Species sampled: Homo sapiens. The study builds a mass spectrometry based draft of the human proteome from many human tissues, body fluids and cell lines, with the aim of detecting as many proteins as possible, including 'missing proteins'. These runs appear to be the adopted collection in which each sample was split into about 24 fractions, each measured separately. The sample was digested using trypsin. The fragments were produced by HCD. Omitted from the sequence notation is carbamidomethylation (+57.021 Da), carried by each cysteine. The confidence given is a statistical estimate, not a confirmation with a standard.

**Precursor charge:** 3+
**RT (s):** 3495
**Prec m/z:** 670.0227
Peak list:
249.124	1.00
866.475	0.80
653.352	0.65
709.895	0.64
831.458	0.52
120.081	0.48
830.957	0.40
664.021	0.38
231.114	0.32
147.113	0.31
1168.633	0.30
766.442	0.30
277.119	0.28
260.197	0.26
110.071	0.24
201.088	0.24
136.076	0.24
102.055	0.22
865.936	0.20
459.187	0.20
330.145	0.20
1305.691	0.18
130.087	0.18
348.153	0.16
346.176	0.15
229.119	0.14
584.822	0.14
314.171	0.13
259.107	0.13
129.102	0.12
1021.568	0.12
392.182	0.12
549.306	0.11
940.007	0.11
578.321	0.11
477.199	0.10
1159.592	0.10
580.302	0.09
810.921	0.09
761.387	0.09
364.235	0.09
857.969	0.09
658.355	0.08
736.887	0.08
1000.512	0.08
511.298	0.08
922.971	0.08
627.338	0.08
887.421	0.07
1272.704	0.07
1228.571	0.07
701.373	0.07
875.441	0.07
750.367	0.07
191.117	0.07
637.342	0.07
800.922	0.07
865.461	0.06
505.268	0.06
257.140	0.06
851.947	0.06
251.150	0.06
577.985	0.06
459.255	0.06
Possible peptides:
1. EFAEILHFTLRFDELK (low, 50%)
2. Q[Deamidated]FAEILHFTLRFDELK (low, 40%)
Different peptides fit this precursor.
Observed mass: 2007.046 Da
Assignments for the first candidate: 102.06 (a1) | 110.07 (immonium H) | 120.08 (immonium F) | 129.10 (y1-H2O) | 130.09 (y1-NH3) | 147.11 (y1) | 201.09 (internal AE) | 249.12 (a2) | 251.15 (internal LH) | 259.11 (b2-H2O) | 260.20 (y2) | 277.12 (b2) | 314.17 (internal AEI) | 330.15 (b3-H2O) | 348.15 (b3) | 364.24 (internal ILH) | 459.19 (b4-H2O) | 477.20 (b4) | 577.99 (y14+++) | 578.32 (y14+++ isotope) | 584.82 (y9++) | 653.35 (y10++) | 664.02 (p-H2O+++) | 701.37 (y11-NH3++) | 709.90 (y11++) | 766.44 (y12++) | 830.96 (y13++) | 831.46 (y13++ isotope) | 857.97 (y14-NH3++) | 865.94 (b14-H2O++) | 866.48 (y14++) | 922.97 (b15-NH3++) | 940.01 (y15++) | 1021.57 (y8) | 1168.63 (y9) | 1305.69 (y10)